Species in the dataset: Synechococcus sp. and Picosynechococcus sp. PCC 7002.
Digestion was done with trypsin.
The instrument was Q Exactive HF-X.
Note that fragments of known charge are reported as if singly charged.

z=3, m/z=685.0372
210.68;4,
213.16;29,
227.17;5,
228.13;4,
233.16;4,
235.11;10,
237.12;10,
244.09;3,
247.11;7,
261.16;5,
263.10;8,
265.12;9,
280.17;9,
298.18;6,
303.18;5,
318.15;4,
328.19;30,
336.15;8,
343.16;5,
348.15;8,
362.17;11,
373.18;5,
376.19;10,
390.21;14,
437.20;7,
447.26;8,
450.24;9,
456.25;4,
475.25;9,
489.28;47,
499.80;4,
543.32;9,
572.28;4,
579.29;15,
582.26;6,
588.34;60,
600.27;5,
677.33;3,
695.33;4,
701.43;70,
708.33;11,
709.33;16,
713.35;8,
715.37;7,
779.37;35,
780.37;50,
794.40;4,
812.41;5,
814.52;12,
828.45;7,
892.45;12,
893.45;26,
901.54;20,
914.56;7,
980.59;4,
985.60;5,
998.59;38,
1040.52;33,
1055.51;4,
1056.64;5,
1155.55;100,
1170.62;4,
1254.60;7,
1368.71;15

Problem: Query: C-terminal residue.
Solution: Arginine, i.e. R.

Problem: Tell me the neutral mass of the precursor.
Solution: M = (m/z − 1.00728) × 3 = 2052.090 Da.

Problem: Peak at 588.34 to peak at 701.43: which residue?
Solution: Gap: 113.09 | Match: leucine or isoleucine (L/I) | Residue mass: 113.08

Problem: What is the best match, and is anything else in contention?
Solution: YTTYAIVAGDPSILVVNTR (99%)

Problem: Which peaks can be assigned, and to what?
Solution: 228.13 -> int(VAG); 237.12 -> a2+; 244.09 -> int(AGD); 247.11 -> b2-H2O+; 265.12 -> b2+; 280.17 -> int(PSI-H2O); 298.18 -> int(PSI); 318.15 -> int(TYA-H2O); 336.15 -> int(TYA); 343.16 -> int(VAGD); 348.15 -> b3-H2O+; 373.18 -> y3-NH3+; 390.21 -> y3+; 437.20 -> int(TTYA); 489.28 -> y4+; 499.80 -> y9++; 582.26 -> b5-H2O+; 588.34 -> y5+; 600.27 -> b5+; 695.33 -> b6-H2O+; 701.43 -> y6+; 713.35 -> b6+; 794.40 -> b7-H2O+; 812.41 -> b7+; 814.52 -> y7+; 901.54 -> y8+; 980.59 -> y9-H2O+; 998.59 -> y9+; 1055.51 -> b10+

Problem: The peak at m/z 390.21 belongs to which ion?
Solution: m/z 390.21 corresponds to y3+, i.e. the last 3 residues (NTR), charge 1+.